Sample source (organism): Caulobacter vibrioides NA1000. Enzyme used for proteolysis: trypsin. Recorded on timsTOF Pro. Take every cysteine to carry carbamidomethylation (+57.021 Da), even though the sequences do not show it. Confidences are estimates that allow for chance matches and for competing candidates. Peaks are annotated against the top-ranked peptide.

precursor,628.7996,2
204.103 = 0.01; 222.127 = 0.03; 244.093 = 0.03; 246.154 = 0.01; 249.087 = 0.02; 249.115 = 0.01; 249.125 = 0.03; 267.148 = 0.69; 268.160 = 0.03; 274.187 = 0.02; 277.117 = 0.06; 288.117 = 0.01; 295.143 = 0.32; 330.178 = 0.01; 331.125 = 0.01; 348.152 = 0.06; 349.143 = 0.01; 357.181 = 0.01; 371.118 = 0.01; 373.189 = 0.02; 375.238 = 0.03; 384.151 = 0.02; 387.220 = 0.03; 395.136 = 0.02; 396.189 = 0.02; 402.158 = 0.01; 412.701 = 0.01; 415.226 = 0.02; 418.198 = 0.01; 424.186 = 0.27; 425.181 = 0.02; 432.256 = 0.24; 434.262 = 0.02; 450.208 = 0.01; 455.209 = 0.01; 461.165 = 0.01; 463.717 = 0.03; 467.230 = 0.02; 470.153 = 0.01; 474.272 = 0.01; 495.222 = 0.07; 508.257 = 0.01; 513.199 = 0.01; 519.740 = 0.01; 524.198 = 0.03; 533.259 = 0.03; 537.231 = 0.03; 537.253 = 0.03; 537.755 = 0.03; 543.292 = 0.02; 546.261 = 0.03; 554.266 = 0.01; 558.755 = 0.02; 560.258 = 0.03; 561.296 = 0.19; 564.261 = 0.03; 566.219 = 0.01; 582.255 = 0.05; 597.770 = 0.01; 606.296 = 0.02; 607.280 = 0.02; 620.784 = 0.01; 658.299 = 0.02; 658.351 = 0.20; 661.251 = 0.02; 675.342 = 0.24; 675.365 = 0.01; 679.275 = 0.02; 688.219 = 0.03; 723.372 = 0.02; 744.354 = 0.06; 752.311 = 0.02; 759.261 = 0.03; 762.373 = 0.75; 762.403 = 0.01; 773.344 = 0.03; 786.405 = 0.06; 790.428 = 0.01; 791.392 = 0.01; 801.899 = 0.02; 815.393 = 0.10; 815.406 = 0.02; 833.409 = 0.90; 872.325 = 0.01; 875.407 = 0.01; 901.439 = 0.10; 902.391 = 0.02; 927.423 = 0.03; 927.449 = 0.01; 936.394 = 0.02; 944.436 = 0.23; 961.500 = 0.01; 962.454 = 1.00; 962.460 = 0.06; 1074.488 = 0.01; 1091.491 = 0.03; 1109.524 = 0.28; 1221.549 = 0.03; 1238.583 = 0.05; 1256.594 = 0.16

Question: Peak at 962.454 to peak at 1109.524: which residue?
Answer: Observed difference: 147.070. Matching residue: phenylalanine (F). Residue mass: 147.068.

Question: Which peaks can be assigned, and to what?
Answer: internal-NE 244.093 | internal-FE-CO 249.125 | a2 267.148 | y2 274.187 | internal-FE 277.117 | internal-EAS 288.117 | b2 295.143 | internal-SNE 331.125 | internal-FEA 348.152 | y3 375.238 | a3 396.189 | y4-NH3 415.226 | b3 424.186 | y4 432.256 | a4 467.230 | b4 495.222 | y5-H2O 543.292 | y10-H2O 2+ 546.261 | y5 561.296 | b5 582.255 | y6 675.342 | b6-NH3 679.275 | y7 762.373 | y8-H2O 815.406 | y8 833.409 | y9-H2O 944.436 | y9 962.454 | y10 1109.524 | precursor 1256.594

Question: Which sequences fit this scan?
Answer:
- FFEASNEGTVR, probability 99%

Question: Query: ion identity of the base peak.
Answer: The ion observed at m/z 962.454 is y9. It represents the last 9 residues (EASNEGTVR), charge 1+.

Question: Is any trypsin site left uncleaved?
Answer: No site was missed.

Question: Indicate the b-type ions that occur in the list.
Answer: b2, b3, b4 and b5.

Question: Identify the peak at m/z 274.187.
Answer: Identity of m/z 274.187: y2 - the last 2 residues (VR), charge 1+.